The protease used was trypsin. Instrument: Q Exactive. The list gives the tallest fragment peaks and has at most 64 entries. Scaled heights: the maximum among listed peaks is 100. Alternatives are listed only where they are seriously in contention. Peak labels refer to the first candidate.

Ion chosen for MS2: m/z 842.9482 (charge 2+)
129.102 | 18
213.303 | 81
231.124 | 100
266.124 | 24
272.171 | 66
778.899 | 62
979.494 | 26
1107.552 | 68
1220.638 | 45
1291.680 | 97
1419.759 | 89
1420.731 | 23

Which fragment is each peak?
272.171 y2+ +PR; 979.494 y9+; 1107.552 y10+ +Q; 1220.638 y11+ +L; 1291.680 y12+ +A; 778.899 y14++ +HQ; 266.124 int HQ

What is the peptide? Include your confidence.
KHQALQAELAGHEPR
Certainty: very high, 99%
Alternative assignments: none in contention

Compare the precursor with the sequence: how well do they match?
Calc. m/z 842.9475, error +0.8 ppm.